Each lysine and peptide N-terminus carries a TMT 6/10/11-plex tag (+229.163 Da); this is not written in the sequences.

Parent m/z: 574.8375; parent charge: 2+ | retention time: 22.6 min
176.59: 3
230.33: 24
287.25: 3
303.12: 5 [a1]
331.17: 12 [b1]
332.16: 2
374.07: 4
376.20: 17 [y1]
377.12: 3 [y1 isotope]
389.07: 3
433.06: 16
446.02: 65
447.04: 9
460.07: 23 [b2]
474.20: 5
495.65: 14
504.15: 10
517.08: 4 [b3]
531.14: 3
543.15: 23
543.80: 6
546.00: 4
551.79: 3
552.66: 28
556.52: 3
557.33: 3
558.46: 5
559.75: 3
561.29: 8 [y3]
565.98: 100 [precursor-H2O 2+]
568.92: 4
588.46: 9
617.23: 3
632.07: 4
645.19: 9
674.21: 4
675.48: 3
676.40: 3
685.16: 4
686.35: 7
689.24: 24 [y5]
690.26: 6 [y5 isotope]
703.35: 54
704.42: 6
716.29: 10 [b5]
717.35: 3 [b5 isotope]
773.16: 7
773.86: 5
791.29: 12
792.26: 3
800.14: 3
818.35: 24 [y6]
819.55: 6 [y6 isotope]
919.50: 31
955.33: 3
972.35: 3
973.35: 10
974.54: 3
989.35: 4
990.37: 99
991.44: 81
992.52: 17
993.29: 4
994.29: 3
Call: TEGAQGK (prob. 99%)
Modified residues: only the fixed ones | Elemental formula: C43[13C]8H87N11[15N]2O16 | Calculated monoisotopic mass: 1147.6603 Da | Mass error: +0.1 ppm | Matched intensity: 28% | Precursor neutral mass: 1147.660 Da | Order taken from the database: none

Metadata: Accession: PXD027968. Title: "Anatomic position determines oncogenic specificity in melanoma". The sample under study is from Homo sapiens. Proteins were digested with trypsin. The instrument was Orbitrap Fusion Lumos, and the fragmentation method was CID. Fragments were measured at unit resolution, so match them within 0.5 m/z.